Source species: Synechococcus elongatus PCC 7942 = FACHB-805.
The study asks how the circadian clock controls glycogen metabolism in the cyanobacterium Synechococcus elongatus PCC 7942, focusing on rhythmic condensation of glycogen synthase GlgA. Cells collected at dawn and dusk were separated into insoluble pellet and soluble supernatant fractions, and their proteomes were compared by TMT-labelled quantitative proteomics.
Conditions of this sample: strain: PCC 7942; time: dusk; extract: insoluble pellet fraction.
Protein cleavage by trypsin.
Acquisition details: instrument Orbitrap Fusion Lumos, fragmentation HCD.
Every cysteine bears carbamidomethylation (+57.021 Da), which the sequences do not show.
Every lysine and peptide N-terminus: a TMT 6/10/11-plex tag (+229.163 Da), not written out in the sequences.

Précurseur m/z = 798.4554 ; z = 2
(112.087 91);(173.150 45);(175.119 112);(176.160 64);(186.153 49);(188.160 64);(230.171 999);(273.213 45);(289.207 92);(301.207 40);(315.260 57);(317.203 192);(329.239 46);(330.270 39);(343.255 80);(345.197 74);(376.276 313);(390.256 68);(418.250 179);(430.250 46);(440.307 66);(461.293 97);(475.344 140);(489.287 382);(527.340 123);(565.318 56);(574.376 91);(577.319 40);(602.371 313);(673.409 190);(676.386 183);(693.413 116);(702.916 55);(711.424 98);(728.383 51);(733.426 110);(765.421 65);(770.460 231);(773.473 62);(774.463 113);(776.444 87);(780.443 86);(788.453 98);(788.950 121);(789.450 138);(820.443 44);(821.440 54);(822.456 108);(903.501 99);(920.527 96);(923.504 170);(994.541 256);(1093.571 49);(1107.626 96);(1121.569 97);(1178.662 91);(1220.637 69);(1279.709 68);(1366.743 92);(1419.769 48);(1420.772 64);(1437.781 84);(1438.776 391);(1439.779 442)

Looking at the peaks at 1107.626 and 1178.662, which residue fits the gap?
Gap: 71.036 | Match: alanine (A) | Residue mass: 71.037

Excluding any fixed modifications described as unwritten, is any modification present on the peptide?
Yes. The peptide carries the following: dioxidation on W8.

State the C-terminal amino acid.
Lysine, K.

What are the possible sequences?
STAIATEW[+31.9898]VK
Match confidence: probable, 90%

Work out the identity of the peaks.
230.171 tag ion, 489.287 b3, 602.371 b4, 376.276 y1, 994.541 y6, 317.203 b1, 673.409 b5, 676.386 y3-NH3, 418.250 b2, 923.504 y5, 475.344 y2, 789.450 p-H2O++, 693.413 y3, 774.463 b6, 822.456 y4, 903.501 b7, 461.293 a3, 1121.569 b8, 1107.626 y7, 289.207 a1, 574.376 a4, 1178.662 y8, 1220.637 b9, 1279.709 y9, 390.256 a2, 1093.571 a8

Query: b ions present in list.
b1, b2, b3, b4, b5, b6, b7, b8 and b9.

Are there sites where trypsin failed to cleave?
No, none.

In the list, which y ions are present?
y1, y2, y3, y4, y5, y6, y7, y8 and y9.